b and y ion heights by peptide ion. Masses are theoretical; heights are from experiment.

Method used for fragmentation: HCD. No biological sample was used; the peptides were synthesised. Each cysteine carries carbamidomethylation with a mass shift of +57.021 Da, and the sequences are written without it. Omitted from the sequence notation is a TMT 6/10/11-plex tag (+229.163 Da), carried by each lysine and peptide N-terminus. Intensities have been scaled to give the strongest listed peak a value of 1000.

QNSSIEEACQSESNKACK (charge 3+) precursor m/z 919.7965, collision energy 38
358.229  1000 (b1), 376.276  557 (y1), 472.272  532 (b2), 482.804  291 (y4(2+)), 536.306  519 (y2)
539.826  279 (y5(2+)), 559.304  456 (b3), 583.342  696 (y6(2+)), 607.344  633 (y3), 646.336  772 (b4)
647.863  279 (y7(2+)), 691.379  329 (y8(2+)), 755.408  203 (y9(2+)), 759.420  633 (b5), 835.424  392 (y10(2+))
870.942  316 (y11(2+)), 888.462  797 (b6), 935.464  329 (y12(2+)), 964.601  139 (y4), 999.985  215 (y13(2+))
1017.505  583 (b7), 1056.527  114 (y14(2+)), 1076.023  190 (b15(2+)), 1078.644  114 (y5), 1088.542  418 (b8)
1100.043  127 (y15(2+)), 1111.542  76 (b16(2+)), 1143.559  76 (y16(2+)), 1165.676  203 (y6), 1191.557  114 (b17(2+))
1200.580  266 (y17(2+)), 1248.573  127 (b9), 1376.631  63 (b10), 1381.751  215 (y8), 1509.810  63 (y9)

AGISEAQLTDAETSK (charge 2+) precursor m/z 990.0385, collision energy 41
301.207  480 (b1), 358.229  1000 (b2), 376.276  420 (y1), 463.308  400 (y2), 471.313  570 (b3)
558.345  440 (b4), 564.355  420 (y3), 687.387  790 (b5), 693.398  150 (y4), 758.425  470 (b6)
764.435  430 (y5), 879.462  130 (y6), 886.483  570 (b7), 980.510  150 (y7), 999.567  120 (b8)
1093.594  100 (y8), 1100.615  40 (b9), 1215.642  190 (b10), 1221.652  20 (y9), 1286.679  30 (b11)
1292.690  40 (y10), 1415.722  30 (b12), 1508.764  30 (y12)

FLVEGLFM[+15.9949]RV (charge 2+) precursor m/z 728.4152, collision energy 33
274.187  100 (y2), 377.239  1000 (b1), 490.323  720 (b2), 568.291  50 (y4), 589.391  480 (b3)
669.876  280 (b9(2+)), 718.434  710 (b4), 738.397  320 (y6), 775.455  340 (b5), 867.439  170 (y7)
888.539  620 (b6), 966.508  140 (y8), 1035.608  270 (b7), 1079.592  180 (y9)

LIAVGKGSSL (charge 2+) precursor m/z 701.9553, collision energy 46
132.102  30 (y1), 219.134  10 (y2), 343.254  1000 (b1), 456.338  510 (b2), 520.865  80 (b6(2+))
527.375  620 (b3), 549.376  40 (b7(2+)), 592.892  60 (b8(2+)), 626.444  240 (b4), 636.408  60 (b9(2+))
683.465  80 (b5), 720.445  100 (y5), 777.467  370 (y6), 876.535  180 (y7), 947.572  310 (y8)
1060.656  170 (y9)

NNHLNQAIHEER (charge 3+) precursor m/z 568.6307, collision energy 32
175.119  210 (y1), 285.635  190 (y4(2+)), 298.161  1000 (b3(2+)), 304.162  410 (y2), 342.177  40 (y5(2+))
344.213  40 (b1), 354.703  440 (b4(2+)), 377.696  40 (y6(2+)), 411.725  770 (b5(2+)), 433.204  220 (y3)
441.725  50 (y7(2+)), 458.256  420 (b2), 475.754  740 (b6(2+)), 498.746  130 (y8(2+)), 511.272  700 (b7(2+))
555.289  140 (y9(2+)), 567.815  110 (b8(2+)), 570.263  640 (y4), 595.315  870 (b3), 623.818  40 (y10(2+))
636.344  100 (b9(2+)), 683.347  440 (y5), 700.865  210 (b10(2+)), 708.399  150 (b4), 754.384  570 (y6)
765.387  50 (b11(2+)), 822.442  60 (b5), 882.443  330 (y7), 950.501  50 (b6), 996.486  790 (y8)
1021.538  50 (b7), 1109.570  90 (y9), 1134.622  120 (b8)